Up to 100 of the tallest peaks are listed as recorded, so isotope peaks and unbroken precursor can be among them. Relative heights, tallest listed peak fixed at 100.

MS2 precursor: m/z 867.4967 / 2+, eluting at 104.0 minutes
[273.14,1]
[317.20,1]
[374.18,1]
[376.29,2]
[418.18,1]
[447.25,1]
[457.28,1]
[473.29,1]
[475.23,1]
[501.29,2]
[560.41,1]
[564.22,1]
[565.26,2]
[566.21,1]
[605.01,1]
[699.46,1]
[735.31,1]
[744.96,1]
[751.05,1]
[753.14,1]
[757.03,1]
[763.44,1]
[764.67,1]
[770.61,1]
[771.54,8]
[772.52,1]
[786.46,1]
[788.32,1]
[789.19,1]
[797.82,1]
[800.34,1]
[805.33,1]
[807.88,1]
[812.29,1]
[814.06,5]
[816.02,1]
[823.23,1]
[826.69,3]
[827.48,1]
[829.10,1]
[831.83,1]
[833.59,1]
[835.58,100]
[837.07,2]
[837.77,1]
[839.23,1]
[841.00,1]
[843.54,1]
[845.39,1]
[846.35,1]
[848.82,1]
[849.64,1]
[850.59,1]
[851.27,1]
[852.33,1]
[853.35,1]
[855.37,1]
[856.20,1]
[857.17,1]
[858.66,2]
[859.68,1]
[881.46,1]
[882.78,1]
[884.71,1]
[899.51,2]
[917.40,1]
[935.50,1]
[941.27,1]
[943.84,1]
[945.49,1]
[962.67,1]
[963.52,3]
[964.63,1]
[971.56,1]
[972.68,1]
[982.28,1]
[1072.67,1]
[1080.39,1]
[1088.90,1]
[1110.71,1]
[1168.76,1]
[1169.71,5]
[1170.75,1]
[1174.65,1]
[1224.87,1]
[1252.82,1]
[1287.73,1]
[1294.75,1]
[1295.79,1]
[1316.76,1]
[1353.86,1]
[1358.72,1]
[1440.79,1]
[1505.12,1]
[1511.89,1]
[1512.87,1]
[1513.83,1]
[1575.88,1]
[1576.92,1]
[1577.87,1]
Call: (tmt)-STM(ox)PTSLPNLAK(tmt), 0.90
Elemental formula: C70[13C]8H134N16[15N]2O23S | Precursor mass error: -0.6 ppm | Share of listed intensity explained: 11% | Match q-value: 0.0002 | Source protein: Neurogenic locus notch homolog protein 2 (NOTCH2, Q04721) | Residues: 2110-2121 | Observed mass: 1732.979 Da | Order not shown by the fragments: S1-M3, P4-L7, P8-K12
Fragment annotation: y5+ at 771.54, y5+ iso1 at 772.52, b7+ at 963.52, b7+ iso1 at 964.63, y9+ at 1169.71, y9+ iso1 at 1170.75

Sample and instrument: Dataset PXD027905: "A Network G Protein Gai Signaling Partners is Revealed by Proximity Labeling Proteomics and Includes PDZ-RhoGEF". The sample analysed here came from Homo sapiens. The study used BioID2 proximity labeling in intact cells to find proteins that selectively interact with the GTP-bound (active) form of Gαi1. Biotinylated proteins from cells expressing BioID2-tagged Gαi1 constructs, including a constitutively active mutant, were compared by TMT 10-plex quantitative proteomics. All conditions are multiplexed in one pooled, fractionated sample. Reduction with DTT, chloroacetamide alkylation, trypsin digestion, C18 desalting, TMT10plex labeling, pooled, high-pH reversed-phase fractionation into 8 fractions; nano-LC C18 50 cm, Orbitrap Fusion, multinotch SPS-MS3 quantitation. Enzyme: trypsin. The mass spectrometer used was Orbitrap Fusion, with CID as the fragmentation method. The fragment scans are low resolution (about ±0.5 m/z).